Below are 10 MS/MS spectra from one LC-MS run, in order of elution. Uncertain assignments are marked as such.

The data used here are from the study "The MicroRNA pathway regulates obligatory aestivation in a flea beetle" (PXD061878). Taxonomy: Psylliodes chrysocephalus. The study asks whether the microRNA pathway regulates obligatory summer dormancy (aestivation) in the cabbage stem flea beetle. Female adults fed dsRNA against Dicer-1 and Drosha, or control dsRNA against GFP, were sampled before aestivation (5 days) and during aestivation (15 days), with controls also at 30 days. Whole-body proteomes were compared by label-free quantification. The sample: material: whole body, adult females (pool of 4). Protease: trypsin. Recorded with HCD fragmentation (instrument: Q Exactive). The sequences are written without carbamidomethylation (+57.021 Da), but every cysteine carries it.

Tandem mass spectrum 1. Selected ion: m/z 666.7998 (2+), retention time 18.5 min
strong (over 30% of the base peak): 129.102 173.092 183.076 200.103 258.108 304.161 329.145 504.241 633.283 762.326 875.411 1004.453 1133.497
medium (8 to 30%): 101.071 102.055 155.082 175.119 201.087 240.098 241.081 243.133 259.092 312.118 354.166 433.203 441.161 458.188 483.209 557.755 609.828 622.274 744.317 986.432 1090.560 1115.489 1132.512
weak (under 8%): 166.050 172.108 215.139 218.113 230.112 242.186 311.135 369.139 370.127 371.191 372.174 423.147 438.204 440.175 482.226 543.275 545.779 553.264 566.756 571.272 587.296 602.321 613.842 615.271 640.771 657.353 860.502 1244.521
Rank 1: AQQ(deam)ELEEAEER
Chance of being right: 90%
Next best: AQ(deam)QELEEAEER, 5%
These differ only in where the modification sits.
Chemical formula: C53H85N15O25
Source protein: Myosin heavy chain, muscle (PSYICH_LOCUS1747, A0A9P0CBR1)
Position in protein: 1896-1906
Order not fixed by the main ion series: A1-Q2
Ion assignments (first sequence): y1 at 175.12 | y2 at 304.16 | y3 at 433.20 | y4 at 504.24 | y5 at 633.28 | y6 at 762.33 | y7 at 875.41 | y7(2+) at 438.20 | y8 at 1004.45 | y9 at 1133.50 | b2 at 200.10 | b3 at 329.15 | b4 at 458.19 | b5 at 571.27 | y5-H2O at 615.27 | y6-H2O at 744.32 | y9-H2O at 1115.49 | y10-NH3 at 1244.52 | y10-H2O(2+) at 622.27 | b2-NH3 at 183.08 | b3-H2O at 311.14 | b3-NH3 at 312.12 | b4-H2O at 440.18 | b4-NH3 at 441.16 | b5-H2O at 553.26 | a2 at 172.11 | a5 at 543.28 | internal EA-CO at 173.09 | internal EA at 201.09 | internal EL-CO at 215.14 | internal QQ(deam)-CO at 230.11 | internal Q(deam)E-H2O at 241.08 | internal EL at 243.13 | internal QQ(deam) at 258.11 | internal Q(deam)E at 259.09 | internal Q(deam)EL-H2O at 354.17 | internal Q(deam)EL at 372.17 | Q immonium at 101.07 | E immonium at 102.06

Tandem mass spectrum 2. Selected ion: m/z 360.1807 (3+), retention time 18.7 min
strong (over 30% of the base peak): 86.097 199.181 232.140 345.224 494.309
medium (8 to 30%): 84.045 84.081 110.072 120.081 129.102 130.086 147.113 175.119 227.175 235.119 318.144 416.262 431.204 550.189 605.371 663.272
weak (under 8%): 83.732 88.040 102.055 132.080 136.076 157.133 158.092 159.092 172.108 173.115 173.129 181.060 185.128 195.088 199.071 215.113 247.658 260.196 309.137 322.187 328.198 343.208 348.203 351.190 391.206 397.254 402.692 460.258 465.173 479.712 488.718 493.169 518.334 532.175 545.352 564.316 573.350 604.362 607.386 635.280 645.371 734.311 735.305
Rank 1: ED(-h2o)EHGLALGR
Chance of being right: 65%
Next best: EDE(-h2o)HGLALGR, 10%; E(-h2o)DEHGLALGR, 10%
These differ only in where the modification sits.
Source protein: Uncharacterized protein (PSYICH_LOCUS665, A0A9P0CKB1)
Position in protein: 78-87
Ion assignments (first sequence): y1 at 175.12 | y2 at 232.14 | y3 at 345.22 | y3(2+) at 173.12 | y4 at 416.26 | b4 at 493.17 | b5 at 550.19 | b6 at 663.27 | b7 at 734.31 | y1-NH3 at 158.09 | y2-NH3 at 215.11 | y3-NH3 at 328.20 | b5-H2O at 532.18 | a1 at 102.06 | a2 at 199.07 | a4 at 465.17 | a6 at 635.28 | internal LA-CO at 157.13 | internal LA at 185.13 | internal HG at 195.09 | E-H2O immonium at 84.05 | L/I immonium at 86.10 | H immonium at 110.07

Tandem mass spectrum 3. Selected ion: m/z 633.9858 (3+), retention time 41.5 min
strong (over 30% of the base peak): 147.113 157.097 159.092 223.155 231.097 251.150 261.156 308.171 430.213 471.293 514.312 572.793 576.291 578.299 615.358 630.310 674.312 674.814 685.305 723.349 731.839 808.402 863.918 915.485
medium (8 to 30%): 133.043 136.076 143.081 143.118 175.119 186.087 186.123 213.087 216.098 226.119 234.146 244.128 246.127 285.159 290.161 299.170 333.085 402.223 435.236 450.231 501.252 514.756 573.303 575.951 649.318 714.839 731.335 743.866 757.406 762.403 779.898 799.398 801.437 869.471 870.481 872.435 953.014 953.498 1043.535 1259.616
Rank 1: GVQGLWDTQNWTPNKR
Chance of being right: 99%
Chemical formula: C84H126N26O25
Source protein: Uncharacterized protein (PSYICH_LOCUS2143, A0A9P0CI49)
Position in protein: 215-230
Order not fixed by the main ion series: G1-V2, P13-K15
Ion assignments: y1 at 175.12 | y4 at 514.31 | y5 at 615.36 | y6 at 801.44 | y7 at 915.49 | y8 at 1043.54 | y9(2+) at 572.79 | y10 at 1259.62 | y10(2+) at 630.31 | y11(2+) at 723.35 | y12(2+) at 779.90 | y13(2+) at 808.40 | y14(2+) at 872.44 | b2 at 157.10 | b3 at 285.16 | y11-NH3(2+) at 714.84 | y13-H2O(2+) at 799.40 | y14-NH3(2+) at 863.92 | internal QGL at 299.17 | W immonium at 159.09

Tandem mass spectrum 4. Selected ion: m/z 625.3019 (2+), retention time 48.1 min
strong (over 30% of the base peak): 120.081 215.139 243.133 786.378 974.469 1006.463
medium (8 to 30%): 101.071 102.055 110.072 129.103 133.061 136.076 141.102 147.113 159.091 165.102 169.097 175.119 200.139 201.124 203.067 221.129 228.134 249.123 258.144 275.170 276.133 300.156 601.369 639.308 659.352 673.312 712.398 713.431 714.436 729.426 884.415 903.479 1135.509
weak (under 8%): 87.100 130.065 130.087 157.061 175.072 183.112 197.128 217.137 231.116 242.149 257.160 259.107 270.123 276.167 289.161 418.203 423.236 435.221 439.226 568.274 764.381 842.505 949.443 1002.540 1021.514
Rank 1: LEGYFSEFTR at M+1
Chance of being right: 99%
Chemical formula: C58H81N13O18
Source protein: Guanine nucleotide-binding protein G(s) subunit alpha (PSYICH_LOCUS11105, A0A9P0CZ64)
Position in protein: 293-302
Order not fixed by the main ion series: S6-E7
Ion assignments: y1 at 175.12 | y2 at 276.17 | y3 at 423.24 | y5 at 639.31 | y6 at 786.38 | y7 at 949.44 | y8 at 1006.46 | y9 at 1135.51 | b2 at 243.13 | b3 at 300.16 | a2 at 215.14 | internal FT-CO at 221.13 | internal FT at 249.12 | E immonium at 102.06 | F immonium at 120.08 | Y immonium at 136.08

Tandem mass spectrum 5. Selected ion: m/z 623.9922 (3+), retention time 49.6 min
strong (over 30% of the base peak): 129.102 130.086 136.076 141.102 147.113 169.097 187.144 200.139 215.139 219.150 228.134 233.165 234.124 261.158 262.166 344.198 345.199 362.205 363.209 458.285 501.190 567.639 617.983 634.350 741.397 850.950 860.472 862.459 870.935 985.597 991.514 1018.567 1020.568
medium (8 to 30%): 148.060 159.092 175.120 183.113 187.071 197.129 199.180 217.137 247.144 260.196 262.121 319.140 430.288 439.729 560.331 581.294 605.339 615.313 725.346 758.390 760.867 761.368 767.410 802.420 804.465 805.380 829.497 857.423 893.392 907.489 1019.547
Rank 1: KPEWVTHMEELSAALK at M+1
Chance of being right: 90%
Chemical formula: C84H133N21O25S
Source protein: Titin (PSYICH_LOCUS13790, A0A9P0D7V0)
Position in protein: 2661-2676
Order not fixed by the main ion series: P2-V5, E9-A14
Ion assignments: y1 at 147.11 | y2 at 260.20 | y8 at 860.47 | y9 at 991.51 | y11(2+) at 615.31 | y15(2+) at 870.94 | b6 at 741.40 | b7(2+) at 439.73 | b14(2+) at 805.38 | y1-H2O at 129.10 | y1-NH3 at 130.09 | b3-H2O(2+) at 169.10 | b12-H2O(2+) at 725.35 | b13-H2O(2+) at 760.87 | precursor-NH3(3+) at 617.98 | W immonium at 159.09 | b13-H2O(2+) iso1 at 761.37

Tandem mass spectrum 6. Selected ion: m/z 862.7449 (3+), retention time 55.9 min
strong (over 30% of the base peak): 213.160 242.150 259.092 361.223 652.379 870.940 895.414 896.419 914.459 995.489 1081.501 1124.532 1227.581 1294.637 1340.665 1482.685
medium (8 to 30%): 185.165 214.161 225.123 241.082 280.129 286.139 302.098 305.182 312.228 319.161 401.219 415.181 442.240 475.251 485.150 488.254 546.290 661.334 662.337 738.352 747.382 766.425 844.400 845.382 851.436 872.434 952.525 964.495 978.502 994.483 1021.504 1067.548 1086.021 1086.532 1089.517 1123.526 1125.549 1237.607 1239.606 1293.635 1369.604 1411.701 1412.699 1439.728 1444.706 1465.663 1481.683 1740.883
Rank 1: GVEEEDVSPGFVLCDSVNPIHTGK at M+1
Chance of being right: 99%
Chemical formula: C111H173N29O40S
Source protein: Tr-type G domain-containing protein (PSYICH_LOCUS9726, A0A9P0D2Z0)
Position in protein: 464-487
Order not fixed by the main ion series: G1-E3, D6-V7, P9-F11, S16-V17, P19-I20, T22-K24
Ion assignments: y3 at 305.18 | y4 at 442.24 | y6 at 652.38 | y7 at 766.43 | y9 at 952.53 | y10 at 1067.55 | y11 at 1227.58 | y12 at 1340.67 | y13 at 1439.73 | y16 at 1740.88 | y16(2+) at 870.94 | y17(2+) at 914.46 | y19(2+) at 1021.50 | y20(2+) at 1086.02 | b3 at 286.14 | b4 at 415.18 | internal PGFV at 401.22 | y20(2+) iso1 at 1086.53

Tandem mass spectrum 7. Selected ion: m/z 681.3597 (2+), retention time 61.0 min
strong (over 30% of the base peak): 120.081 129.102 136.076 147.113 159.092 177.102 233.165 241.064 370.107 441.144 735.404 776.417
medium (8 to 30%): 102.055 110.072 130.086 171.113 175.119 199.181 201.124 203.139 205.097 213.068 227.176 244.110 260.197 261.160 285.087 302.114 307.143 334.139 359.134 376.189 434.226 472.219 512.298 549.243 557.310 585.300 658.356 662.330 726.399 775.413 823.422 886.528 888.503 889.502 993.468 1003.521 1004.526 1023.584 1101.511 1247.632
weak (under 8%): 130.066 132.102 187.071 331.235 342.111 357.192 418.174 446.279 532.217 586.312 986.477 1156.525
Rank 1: LGWDIIINQCK at M+2
Chance of being right: 99%
Chemical formula: C61H98N16O17S
Source protein: Lysosomal Pro-X carboxypeptidase (PSYICH_LOCUS8382, A0A9P0GGQ9)
Position in protein: 232-242
Order not fixed by the main ion series: L1-G2, N8-Q9
Ion assignments: y1 at 147.11 | y2 at 307.14 | y4 at 549.24 | y5 at 662.33 | y6 at 775.41 | y7 at 888.50 | y8 at 1003.52 | b2 at 171.11 | b3 at 357.19 | b4 at 472.22 | b5 at 585.30 | y1-H2O at 129.10 | y1-NH3 at 130.09 | y3-NH3 at 418.17 | y4-NH3 at 532.22 | a5 at 557.31 | internal GWD at 359.13 | W immonium at 159.09 | y6 iso1 at 776.42 | y7 iso1 at 889.50 | y8 iso1 at 1004.53

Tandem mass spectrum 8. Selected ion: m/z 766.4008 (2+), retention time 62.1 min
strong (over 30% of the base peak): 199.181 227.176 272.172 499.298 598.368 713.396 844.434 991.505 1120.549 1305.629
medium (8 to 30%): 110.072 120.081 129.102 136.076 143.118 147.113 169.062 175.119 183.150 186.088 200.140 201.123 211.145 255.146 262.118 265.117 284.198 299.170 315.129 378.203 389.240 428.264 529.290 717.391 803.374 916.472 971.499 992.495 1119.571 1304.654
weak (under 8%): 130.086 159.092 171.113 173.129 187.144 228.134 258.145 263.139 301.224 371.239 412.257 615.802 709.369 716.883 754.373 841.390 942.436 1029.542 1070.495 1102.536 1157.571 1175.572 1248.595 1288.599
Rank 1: LIGQQ(deam)FMDVAGVPR
Chance of being right: 98%
Chemical formula: C68H110N18O20S
Source protein: LIM zinc-binding domain-containing protein (PSYICH_LOCUS11927, A0A9P0CZL9)
Position in protein: 113-126
Order not fixed by the main ion series: none
Ion assignments: y1 at 175.12 | y2 at 272.17 | y3 at 371.24 | y4 at 428.26 | y5 at 499.30 | y6 at 598.37 | y7 at 713.40 | y8 at 844.43 | y9 at 991.51 | y10 at 1120.55 | y11 at 1248.60 | y12 at 1305.63 | b2 at 227.18 | b3 at 284.20 | b4 at 412.26 | y2-NH3 at 255.15 | y10-H2O at 1102.54 | y11-H2O(2+) at 615.80 | y12-NH3 at 1288.60 | a2 at 199.18 | internal IG-CO at 143.12 | internal IG at 171.11 | internal GQ at 186.09 | internal VAG at 228.13 | internal IGQ at 299.17 | internal GQQ(deam) at 315.13 | F immonium at 120.08

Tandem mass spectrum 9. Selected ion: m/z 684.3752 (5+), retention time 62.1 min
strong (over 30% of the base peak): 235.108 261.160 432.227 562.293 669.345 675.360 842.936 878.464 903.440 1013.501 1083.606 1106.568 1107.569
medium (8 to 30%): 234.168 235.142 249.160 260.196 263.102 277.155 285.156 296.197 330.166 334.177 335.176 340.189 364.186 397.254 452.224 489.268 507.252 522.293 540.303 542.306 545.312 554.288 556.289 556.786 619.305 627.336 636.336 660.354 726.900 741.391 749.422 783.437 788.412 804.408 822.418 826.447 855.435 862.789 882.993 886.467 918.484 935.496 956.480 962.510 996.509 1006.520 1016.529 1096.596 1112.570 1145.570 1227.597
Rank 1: LSLYVALAGIKPHQCLPITIDVGTNNETHLK at M+2
Chance of being right: 90%
Chemical formula: C153H251N41O45S
Source protein: Malic enzyme (PSYICH_LOCUS2304, A0A9P0CJJ4)
Position in protein: 244-274
Order not fixed by the main ion series: L1-C15, P17-I20, E27-T28, L30-K31
Ion assignments: y2 at 260.20 | y3 at 397.25 | y5 at 627.34 | y6 at 741.39 | y7 at 855.44 | y8 at 956.48 | y9 at 1013.50 | y9(2+) at 507.25 | y10 at 1112.57 | y10(2+) at 556.79 | y11 at 1227.60 | b15(2+) at 826.45 | b16(2+) at 882.99 | b3-H2O at 296.20

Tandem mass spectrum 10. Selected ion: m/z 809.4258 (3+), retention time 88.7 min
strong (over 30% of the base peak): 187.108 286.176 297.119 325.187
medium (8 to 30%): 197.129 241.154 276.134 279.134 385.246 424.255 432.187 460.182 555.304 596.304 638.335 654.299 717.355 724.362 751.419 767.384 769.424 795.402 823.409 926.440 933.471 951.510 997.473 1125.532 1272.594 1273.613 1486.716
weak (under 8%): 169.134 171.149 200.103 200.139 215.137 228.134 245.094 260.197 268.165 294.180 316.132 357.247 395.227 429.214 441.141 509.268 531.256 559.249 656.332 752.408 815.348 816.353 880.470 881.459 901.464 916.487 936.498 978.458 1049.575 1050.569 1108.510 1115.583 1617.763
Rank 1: SVVVPVQVMTLFQAMAQSNTFK at M+1
Chance of being right: 98%
Chemical formula: C109H177N27O31S2
Source protein: MPN domain-containing protein (PSYICH_LOCUS2320, A0A9P0G6D7)
Position in protein: 225-246
Order not fixed by the main ion series: S1-V2, P5-V8, T10-L11, F21-K22
Ion assignments: y2 at 294.18 | y3 at 395.23 | y4 at 509.27 | y5 at 596.30 | y6 at 724.36 | y7 at 795.40 | y8 at 926.44 | y9 at 997.47 | y10 at 1125.53 | y11 at 1272.59 | y13 at 1486.72 | y14 at 1617.76 | b2 at 187.11 | b3 at 286.18 | b4 at 385.25 | y10-NH3 at 1108.51 | b3-H2O at 268.17 | a4 at 357.25 | internal VP-CO at 169.13 | internal VP at 197.13 | internal QA at 200.10 | internal VQ-CO at 200.14 | internal TL at 215.14 | internal VQ at 228.13 | internal FQ at 276.13 | internal PVQ at 325.19 | internal VPVQ at 424.26